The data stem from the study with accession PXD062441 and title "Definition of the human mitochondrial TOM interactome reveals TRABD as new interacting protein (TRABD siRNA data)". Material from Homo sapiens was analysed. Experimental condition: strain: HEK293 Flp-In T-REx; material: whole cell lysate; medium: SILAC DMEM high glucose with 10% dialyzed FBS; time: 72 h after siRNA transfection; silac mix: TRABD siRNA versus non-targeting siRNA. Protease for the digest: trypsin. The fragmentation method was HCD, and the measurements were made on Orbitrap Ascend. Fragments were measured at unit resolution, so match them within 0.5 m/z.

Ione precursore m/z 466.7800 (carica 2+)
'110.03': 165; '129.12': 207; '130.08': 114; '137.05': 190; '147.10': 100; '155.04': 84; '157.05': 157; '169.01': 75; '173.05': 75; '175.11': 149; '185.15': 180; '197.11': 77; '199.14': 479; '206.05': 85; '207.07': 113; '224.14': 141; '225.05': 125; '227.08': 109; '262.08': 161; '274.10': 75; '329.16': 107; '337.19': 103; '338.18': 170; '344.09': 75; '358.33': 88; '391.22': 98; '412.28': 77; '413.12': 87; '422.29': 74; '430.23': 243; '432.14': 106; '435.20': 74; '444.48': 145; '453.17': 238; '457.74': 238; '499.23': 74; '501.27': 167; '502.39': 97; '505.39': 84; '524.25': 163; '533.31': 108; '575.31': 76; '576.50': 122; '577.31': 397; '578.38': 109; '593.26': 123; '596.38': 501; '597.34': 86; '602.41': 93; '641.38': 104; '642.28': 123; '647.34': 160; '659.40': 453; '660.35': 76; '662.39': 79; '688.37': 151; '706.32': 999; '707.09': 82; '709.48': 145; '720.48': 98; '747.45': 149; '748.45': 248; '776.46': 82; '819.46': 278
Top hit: GR[Label:13C(6)15N(4)]IPVNTR[Label:13C(6)15N(4)]
Certainty: 0.99
Close rivals: n/a
Modifications: a heavy SILAC label on R2 and a heavy SILAC label on R8 | Elemental formula: C26[13C]12H69N7[15N]8O11 | Calculated monoisotopic mass: 931.5466 Da | Intensity explained: 21% | Cleavages seen: 6 of 7 | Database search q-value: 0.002 | Measured neutral mass: 931.545 Da
Peak labels: 185.15 y1, 206.05 b2-H2O, 207.07 b2-NH3, 224.14 b2, 337.19 b3, 457.74 precursor-H2O++, 499.23 y4, 533.31 b5, 596.38 y5, 597.34 y5 isotope, 647.34 b6, 709.48 y6, 748.45 b7